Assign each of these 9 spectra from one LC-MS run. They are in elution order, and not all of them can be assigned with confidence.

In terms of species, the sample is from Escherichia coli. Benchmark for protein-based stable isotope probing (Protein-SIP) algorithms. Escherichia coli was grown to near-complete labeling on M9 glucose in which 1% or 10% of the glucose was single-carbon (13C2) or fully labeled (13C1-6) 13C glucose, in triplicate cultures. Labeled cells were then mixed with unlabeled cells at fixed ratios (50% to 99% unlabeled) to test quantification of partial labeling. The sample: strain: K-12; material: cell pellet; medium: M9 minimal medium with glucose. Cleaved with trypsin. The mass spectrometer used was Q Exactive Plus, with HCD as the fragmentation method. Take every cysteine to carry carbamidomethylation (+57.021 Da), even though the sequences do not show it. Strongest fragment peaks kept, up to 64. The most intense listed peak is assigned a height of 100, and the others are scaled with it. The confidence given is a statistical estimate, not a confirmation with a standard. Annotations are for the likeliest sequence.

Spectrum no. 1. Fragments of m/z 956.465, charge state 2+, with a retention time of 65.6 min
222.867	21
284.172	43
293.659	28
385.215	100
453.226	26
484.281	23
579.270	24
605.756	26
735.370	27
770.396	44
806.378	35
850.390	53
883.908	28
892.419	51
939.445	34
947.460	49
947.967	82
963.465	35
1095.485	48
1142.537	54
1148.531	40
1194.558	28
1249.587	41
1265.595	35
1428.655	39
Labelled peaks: 284.17: y2 | 385.22: b4 | 484.28: b5 | 770.40: y6 | 947.46: precursor-H2O(2+) | 947.97: precursor-NH3(2+) | 1095.49: y9 | 1142.54: b11 | 1194.56: y10 | 1265.60: y11 | 1428.66: y12
Peptide matches: {"LGVDVYAVSTDTHFTHK with a sodium ion in place of a proton (+21.982 Da) (unlocalised)": 0.40}

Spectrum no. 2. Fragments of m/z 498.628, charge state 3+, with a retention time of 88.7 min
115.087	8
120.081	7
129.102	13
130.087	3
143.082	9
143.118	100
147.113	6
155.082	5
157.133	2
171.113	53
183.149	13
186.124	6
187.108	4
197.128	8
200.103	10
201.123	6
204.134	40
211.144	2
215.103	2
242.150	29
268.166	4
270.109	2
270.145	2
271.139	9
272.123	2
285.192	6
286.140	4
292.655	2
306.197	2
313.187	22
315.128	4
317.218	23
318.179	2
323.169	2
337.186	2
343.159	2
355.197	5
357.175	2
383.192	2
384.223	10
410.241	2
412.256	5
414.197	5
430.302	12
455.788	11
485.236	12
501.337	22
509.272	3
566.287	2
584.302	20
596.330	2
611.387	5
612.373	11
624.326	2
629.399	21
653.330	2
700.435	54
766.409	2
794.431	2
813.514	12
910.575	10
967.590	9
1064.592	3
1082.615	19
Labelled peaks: 115.09: AA-CO internal | 129.10: y1-H2O | 130.09: y1-NH3 | 143.08: AA internal | 143.12: a2 | 147.11: y1 | 155.08: GP internal | 171.11: b2 | 183.15: PI-CO internal | 186.12: y2-H2O | 187.11: y2-NH3 | 200.10: AQ internal | 204.13: y2 | 211.14: PI internal | 215.10: VN[+0.9840] internal | 242.15: b3 | 268.17: GPI internal | 270.11: N[+0.9840]GP internal | 271.14: AQA internal | 272.12: VN[+0.9840]G internal | 285.19: a4 | 286.14: AVN[+0.9840] internal | 313.19: b4 | 317.22: y3 | 343.16: AVN[+0.9840]G internal | 357.18: AAVN[+0.9840] internal | 383.19: N[+0.9840]GPI internal | 384.22: IAQA internal | 410.24: PIAQ internal | 412.26: b5 | 430.30: y4 | 455.79: y9(2+) | 501.34: y5 | 509.27: b6-H2O | 566.29: b7-H2O | 584.30: b7 | 612.37: y6-NH3 | 629.40: y6 | 700.44: y7 | 794.43: b9 | 813.51: y8 | 910.58: y9 | 967.59: y10 | 1082.62: y11
Peptide matches: {"AVAAVN[+0.9840]GPIAQALIGK": 0.99}
Bonds covered: 14 of 15
Organism: Escherichia coli

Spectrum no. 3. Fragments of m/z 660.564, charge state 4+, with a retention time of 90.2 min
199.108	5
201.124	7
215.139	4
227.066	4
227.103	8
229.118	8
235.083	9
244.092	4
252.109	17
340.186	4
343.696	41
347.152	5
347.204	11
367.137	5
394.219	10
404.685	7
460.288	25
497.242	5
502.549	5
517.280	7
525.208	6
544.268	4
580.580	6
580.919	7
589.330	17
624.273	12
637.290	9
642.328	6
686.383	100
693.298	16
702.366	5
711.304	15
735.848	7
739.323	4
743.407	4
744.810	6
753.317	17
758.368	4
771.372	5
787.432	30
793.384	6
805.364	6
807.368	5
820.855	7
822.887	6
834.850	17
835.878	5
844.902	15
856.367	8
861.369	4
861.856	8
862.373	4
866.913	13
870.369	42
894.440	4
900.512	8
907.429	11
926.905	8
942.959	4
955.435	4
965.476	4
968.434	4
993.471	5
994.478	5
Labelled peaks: 199.11: TP internal | 215.14: IT internal | 227.10: PE internal | 235.08: b2-NH3 | 252.11: b2 | 340.19: PEI internal | 343.70: y6(2+) | 347.15: b7-H2O(2+) | 347.20: y3 | 367.14: b3 | 394.22: y7(2+) | 404.69: b8(2+) | 460.29: y4 | 525.21: b5 | 589.33: y5 | 624.27: b6 | 686.38: y6 | 693.30: b7-H2O | 711.30: b7 | 744.81: b15-NH3(2+) | 753.32: b15(2+) | 787.43: y7 | 793.38: y15(2+) | 834.85: b16(2+) | 861.37: b17-H2O(2+) | 861.86: b17-NH3(2+) | 866.91: y16(2+) | 870.37: b17(2+) | 900.51: y8 | 907.43: b9 | 926.91: b18(2+) | 968.43: b19-H2O(2+)
Peptide matches: {"NHDTGVSPVFAGGVEYAITPEIATR and a calcium ion in place of two protons (+37.947 Da), position not fixed by the fragments": 0.90}
Organism: Escherichia coli

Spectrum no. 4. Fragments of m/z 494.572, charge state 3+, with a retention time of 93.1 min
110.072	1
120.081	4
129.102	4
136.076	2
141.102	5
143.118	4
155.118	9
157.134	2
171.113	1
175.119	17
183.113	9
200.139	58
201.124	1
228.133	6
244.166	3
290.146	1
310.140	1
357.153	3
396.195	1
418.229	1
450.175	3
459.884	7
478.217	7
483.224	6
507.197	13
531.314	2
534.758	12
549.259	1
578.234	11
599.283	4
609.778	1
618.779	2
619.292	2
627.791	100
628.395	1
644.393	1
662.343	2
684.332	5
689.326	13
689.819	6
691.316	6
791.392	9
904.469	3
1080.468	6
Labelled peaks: 143.12: IG-CO internal | 171.11: IG internal | 175.12: y1 | 200.14: a2 | 228.13: b2 | 290.15: y2 | 450.18: y3 | 478.22: y8(2+) | 507.20: y4 | 534.76: y9(2+) | 578.23: y5 | 599.28: y10(2+) | 618.78: y11-H2O(2+) | 627.79: y11(2+) | 684.33: y12(2+) | 691.32: y6 | 791.39: b7 | 904.47: b8
Peptide matches: {"NIGEILELAGCDR, carrying a sodium ion in place of a proton (+21.982 Da) at an undetermined site": 0.90}
Organism: Escherichia coli

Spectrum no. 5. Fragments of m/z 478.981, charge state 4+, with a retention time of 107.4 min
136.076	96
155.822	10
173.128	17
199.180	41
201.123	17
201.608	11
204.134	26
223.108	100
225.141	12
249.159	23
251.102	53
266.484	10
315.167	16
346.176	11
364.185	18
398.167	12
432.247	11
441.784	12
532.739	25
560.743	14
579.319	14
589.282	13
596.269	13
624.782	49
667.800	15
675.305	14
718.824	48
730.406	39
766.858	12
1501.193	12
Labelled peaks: 136.08: immonium Y | 173.13: a2 | 201.12: b2 | 204.13: y2 | 223.11: SY-CO internal | 251.10: SY internal | 315.17: y3-H2O | 346.18: b3-H2O | 364.19: b3 | 432.25: y4 | 579.32: y5 | 596.27: y11(2+) | 624.78: y12(2+) | 675.31: y13(2+) | 718.82: y14(2+) | 766.86: y15-NH3(2+)
Peptide matches: {"ISYISTGGGAFLEFVEGK + a calcium ion in place of two protons (+37.947 Da) (site open)": 0.90}
Organism: Escherichia coli

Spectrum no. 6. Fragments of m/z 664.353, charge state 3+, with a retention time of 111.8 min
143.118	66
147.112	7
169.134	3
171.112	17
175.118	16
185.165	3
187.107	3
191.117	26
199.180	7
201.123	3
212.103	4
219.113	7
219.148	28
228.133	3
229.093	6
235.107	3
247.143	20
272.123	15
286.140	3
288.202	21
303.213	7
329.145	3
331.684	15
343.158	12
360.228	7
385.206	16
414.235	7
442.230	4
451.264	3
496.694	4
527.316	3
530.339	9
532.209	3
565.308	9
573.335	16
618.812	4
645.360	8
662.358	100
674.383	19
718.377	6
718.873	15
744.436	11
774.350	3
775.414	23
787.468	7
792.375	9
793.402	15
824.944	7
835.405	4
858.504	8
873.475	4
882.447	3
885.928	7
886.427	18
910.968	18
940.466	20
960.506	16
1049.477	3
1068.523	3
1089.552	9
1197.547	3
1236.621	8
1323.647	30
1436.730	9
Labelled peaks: 143.12: a2 | 147.11: y1 | 171.11: b2 | 228.13: b3 | 272.12: GDV internal | 286.14: LGD internal | 303.21: y2 | 329.15: VN[+0.9840]N internal | 343.16: b4 | 385.21: LGDV internal | 414.24: a5 | 442.23: b5 | 530.34: y4 | 618.81: y10(2+) | 645.36: y5 | 718.87: y12(2+) | 744.44: y6 | 775.41: y13(2+) | 824.94: y14(2+) | 873.48: y7 | 910.97: y16(2+) | 960.51: y8 | 1089.55: y9 | 1236.62: y10 | 1323.65: y11 | 1436.73: y12
Peptide matches: {"GLGDVLISFESEVN[+0.9840]NIRK": 0.98}
Bonds covered: 15 of 17
Organism: Escherichia coli

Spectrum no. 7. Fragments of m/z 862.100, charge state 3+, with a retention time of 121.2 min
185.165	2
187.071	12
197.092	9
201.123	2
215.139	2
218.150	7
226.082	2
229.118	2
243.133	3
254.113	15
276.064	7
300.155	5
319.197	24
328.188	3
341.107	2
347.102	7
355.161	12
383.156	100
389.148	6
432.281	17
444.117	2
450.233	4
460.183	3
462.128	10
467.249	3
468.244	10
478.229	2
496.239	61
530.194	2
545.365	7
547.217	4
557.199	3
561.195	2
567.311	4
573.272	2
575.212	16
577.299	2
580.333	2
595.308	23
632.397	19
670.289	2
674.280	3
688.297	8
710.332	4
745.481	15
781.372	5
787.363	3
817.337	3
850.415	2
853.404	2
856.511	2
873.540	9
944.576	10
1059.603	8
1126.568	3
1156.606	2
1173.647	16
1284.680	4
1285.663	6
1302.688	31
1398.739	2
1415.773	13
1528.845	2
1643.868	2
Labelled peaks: 187.07: GE internal | 197.09: b2 | 201.12: y2-NH3 | 215.14: IT internal | 218.15: y2 | 229.12: DL internal | 243.13: EL internal | 254.11: b3 | 276.06: CD internal | 300.16: GEL internal | 319.20: y3 | 328.19: LVD internal | 347.10: DAC internal | 355.16: a4 | 383.16: b4 | 389.15: CDL internal | 432.28: y4 | 460.18: ACDL internal | 462.13: DACD internal | 468.24: a5 | 478.23: b5-H2O | 496.24: b5 | 545.37: y5 | 567.31: a6 | 577.30: b6-H2O | 595.31: b6 | 632.40: y6 | 710.33: b7 | 745.48: y7 | 781.37: b8 | 856.51: y8-NH3 | 873.54: y8 | 944.58: y9 | 1059.60: y10 | 1173.65: y11 | 1284.68: y12-H2O | 1285.66: y12-NH3 | 1302.69: y12 | 1398.74: y13-NH3 | 1415.77: y13 | 1528.85: y14 | 1643.87: y15
Peptide matches: {"VN[-17.0265]GELVDACDLIENDAQLSIITAK": 0.75}

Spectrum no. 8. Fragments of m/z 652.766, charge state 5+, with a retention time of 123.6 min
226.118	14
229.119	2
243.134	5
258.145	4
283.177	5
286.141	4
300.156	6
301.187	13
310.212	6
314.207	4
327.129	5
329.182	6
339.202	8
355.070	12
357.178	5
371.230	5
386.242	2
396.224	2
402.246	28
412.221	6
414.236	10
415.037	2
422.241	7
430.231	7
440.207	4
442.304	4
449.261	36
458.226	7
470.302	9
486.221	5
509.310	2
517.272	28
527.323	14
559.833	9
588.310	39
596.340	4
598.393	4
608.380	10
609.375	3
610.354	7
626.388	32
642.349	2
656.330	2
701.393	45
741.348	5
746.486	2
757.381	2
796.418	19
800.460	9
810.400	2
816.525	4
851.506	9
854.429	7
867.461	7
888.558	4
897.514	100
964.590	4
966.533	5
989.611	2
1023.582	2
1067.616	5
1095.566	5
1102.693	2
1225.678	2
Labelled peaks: 226.12: PQ internal | 229.12: VE internal | 243.13: LE internal | 258.15: VTG internal | 286.14: y6-NH3(2+) | 300.16: AVE internal | 310.21: IPV internal | 314.21: b3 | 329.18: GTGI internal | 339.20: PQI internal | 357.18: AVAD internal | 371.23: b4 | 402.25: y4 | 414.24: QITA internal | 442.30: a5 | 449.26: y9(2+) | 470.30: b5 | 509.31: b6-H2O | 517.27: y5 | 527.32: b6 | 588.31: y6 | 598.39: a7 | 608.38: b7-H2O | 610.35: PQITAV internal | 626.39: b7 | 701.39: y7 | 800.46: y8 | 851.51: b9 | 897.51: y9 | 964.59: b10 | 1067.62: y11 | 1225.68: y13
Peptide matches: {"IVTGVGVPQITAVADAVEALEGTGIPVIADGGIR via the M+1 peak": 0.90}
Bonds covered: 15 of 33
Organism: Escherichia coli

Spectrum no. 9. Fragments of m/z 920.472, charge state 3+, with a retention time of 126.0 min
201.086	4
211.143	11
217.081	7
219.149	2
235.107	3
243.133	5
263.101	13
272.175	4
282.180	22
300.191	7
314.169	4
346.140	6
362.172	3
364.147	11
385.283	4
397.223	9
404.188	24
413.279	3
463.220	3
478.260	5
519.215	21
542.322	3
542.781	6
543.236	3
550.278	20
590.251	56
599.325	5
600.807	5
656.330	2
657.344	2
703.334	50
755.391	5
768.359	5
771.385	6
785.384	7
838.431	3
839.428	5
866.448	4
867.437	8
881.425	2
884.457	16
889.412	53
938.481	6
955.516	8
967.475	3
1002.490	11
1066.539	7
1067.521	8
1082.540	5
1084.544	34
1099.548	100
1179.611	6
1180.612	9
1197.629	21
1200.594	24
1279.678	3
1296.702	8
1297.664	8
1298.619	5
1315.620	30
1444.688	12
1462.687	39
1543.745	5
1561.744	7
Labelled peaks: 201.09: AE internal | 211.14: PL internal | 217.08: DT internal | 235.11: FD-CO internal | 243.13: LE internal | 263.10: FD internal | 282.18: b3-H2O | 300.19: b3 | 314.17: LAE internal | 346.14: FDT-H2O internal | 362.17: VFD internal | 364.15: FDT internal | 397.22: PLW internal | 404.19: y3 | 413.28: b4 | 463.22: VFDT internal | 519.22: y4 | 542.32: b5 | 550.28: y9(2+) | 590.25: y5 | 600.81: y10(2+) | 657.34: b6 | 703.33: y6 | 771.39: b7 | 866.45: b8-H2O | 867.44: b8-NH3 | 884.46: b8 | 889.41: y7 | 938.48: b9-NH3 | 955.52: b9 | 1002.49: y8 | 1066.54: b10-H2O | 1067.52: b10-NH3 | 1084.54: b10 | 1099.55: y9 | 1179.61: b11-H2O | 1180.61: b11-NH3 | 1197.63: b11 | 1200.59: y10 | 1279.68: b12-NH3 | 1296.70: b12 | 1315.62: y11 | 1444.69: y12-H2O | 1462.69: y12 | 1543.75: y13-H2O | 1561.74: y13
Peptide matches: {"VSLLEDNLAELVFDTPLWLADNDR via the M+1 peak": 0.99}
Bonds covered: 19 of 23
Organism: Escherichia coli